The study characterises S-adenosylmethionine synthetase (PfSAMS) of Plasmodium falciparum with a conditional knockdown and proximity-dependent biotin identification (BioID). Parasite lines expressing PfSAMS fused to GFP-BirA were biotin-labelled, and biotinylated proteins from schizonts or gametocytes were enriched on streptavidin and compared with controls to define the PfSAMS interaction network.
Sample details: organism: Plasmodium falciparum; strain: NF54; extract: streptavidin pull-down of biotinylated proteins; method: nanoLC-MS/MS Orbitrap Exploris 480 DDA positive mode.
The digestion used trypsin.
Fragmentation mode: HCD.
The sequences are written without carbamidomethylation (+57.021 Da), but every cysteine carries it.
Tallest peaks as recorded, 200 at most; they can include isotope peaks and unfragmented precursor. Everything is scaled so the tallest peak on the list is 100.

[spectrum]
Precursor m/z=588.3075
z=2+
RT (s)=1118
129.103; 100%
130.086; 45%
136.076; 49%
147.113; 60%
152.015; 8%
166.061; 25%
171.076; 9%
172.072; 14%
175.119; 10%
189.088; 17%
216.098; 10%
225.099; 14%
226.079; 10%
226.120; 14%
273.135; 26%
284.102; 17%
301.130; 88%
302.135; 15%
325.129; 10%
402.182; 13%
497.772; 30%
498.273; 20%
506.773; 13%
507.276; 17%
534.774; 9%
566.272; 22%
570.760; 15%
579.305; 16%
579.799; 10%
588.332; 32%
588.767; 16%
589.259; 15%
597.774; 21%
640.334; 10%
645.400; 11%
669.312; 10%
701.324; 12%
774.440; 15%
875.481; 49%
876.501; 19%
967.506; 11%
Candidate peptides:
#1 YHTEGINTLK (99%)
Formula: C52H82N14O17 | Calculated mass: 1174.5982 Da | Intensity explained: 65% | Cleavages seen: 6 of 9 | Order not shown by the fragments: G5-I6, N7-L9
Fragment annotation: 147.11 is y(1) | 645.40 is y(6) | 774.44 is y(7) | 875.48 is y(8) | 506.77 is y(9)^2 | 301.13 is b(2) | 402.18 is b(3) | 701.32 is b(6) | 129.10 is y(1)-H2O | 130.09 is y(1)-NH3 | 497.77 is y(9)-H2O^2 | 273.14 is a(2) | 579.31 is prec-H2O^2 | 579.80 is prec-NH3^2 | 216.10 is int(NT) | 136.08 is imm. Y | 302.14 is b(2)+i | 498.27 is y(9)-H2O^2+i | 507.28 is y(9)^2+i